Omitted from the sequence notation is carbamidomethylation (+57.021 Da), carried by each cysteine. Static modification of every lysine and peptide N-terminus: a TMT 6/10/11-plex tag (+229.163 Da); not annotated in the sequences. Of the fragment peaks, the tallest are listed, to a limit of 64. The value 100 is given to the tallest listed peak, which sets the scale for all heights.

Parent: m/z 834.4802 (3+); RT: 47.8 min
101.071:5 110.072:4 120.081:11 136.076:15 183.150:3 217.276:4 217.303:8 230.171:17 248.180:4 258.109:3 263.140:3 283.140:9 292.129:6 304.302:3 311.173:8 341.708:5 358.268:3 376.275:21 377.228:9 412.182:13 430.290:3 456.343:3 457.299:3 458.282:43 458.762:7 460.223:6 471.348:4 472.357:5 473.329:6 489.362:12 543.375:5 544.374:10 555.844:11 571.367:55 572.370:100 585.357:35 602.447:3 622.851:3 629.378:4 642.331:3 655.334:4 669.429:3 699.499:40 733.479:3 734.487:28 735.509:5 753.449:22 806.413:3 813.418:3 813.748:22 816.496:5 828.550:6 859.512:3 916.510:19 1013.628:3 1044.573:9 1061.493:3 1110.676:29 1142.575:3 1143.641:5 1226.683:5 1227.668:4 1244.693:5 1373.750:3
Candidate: NLQPAYQVTFPGQEPIIK (prob. 0.99)
Elemental formula: C111[13C]8H187N25[15N]2O31; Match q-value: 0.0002
Annotated peaks:
ion	m/z
imm(Q)	101.07
imm(F)	120.08
imm(Y)	136.08
cleaved tag	230.17
internal-PGQ	283.14
y1-H2O	358.27
y1	376.28
internal-PGQE	412.18
b2	457.30
internal-QPAY	460.22
y2-H2O	471.35
y2	489.36
y8^2+	555.84
b3	585.36
y3	602.45
y9^2+	629.38
y4	699.50
b5	753.45
y5	828.55
b6	916.51
y7	1013.63
b7	1044.57
y8	1110.68
b8	1143.64
b9-H2O	1226.68
b9-NH3	1227.67
b9	1244.69
b10-H2O	1373.75

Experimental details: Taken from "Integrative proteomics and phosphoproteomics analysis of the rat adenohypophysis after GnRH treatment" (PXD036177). The sample was sourced from Rattus norvegicus. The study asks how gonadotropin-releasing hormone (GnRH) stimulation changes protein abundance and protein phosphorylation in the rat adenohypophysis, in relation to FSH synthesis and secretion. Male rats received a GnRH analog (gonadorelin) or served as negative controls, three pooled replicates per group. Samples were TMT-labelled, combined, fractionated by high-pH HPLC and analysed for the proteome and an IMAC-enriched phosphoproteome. Sample conditions: material: adenohypophysis; multiplexed conditions: negative control and GnRH (gonadorelin) treated. Digestion enzyme: trypsin. Peptides were fragmented with HCD and the spectra were recorded on Q Exactive HF.